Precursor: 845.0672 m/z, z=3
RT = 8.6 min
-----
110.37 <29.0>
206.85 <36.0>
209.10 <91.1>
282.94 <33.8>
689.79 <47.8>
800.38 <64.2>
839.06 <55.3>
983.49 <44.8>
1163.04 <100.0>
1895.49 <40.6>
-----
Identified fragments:
209.10  b2
689.79  b13²⁺
800.38  y7
839.06  precursor-H2O³⁺
983.49  y18²⁺
1163.04  y21²⁺
Call: AHTEESIHESGAEVQKGNPVEER, uncertain
Precursor neutral mass: 2532.180 Da

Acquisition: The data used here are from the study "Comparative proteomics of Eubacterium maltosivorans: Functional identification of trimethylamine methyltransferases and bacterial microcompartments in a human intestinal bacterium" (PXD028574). The sample under study is from Eubacterium maltosivorans. Cell pellets were sonicated, reduced (DTT), denatured (urea), alkylated (acrylamide), cleaned up by PAC on speedbeads, trypsin-digested overnight; peptides analysed by nanoLC-MS/MS on an Orbitrap Exploris 480. Recorded for this sample: material: cells; medium: basal medium with 2.5 g/L peptone and 2.5 g/L yeast extract; time: late exponential phase. Cleavage enzyme: trypsin. Spectra were recorded on Orbitrap Exploris 480 using HCD fragmentation.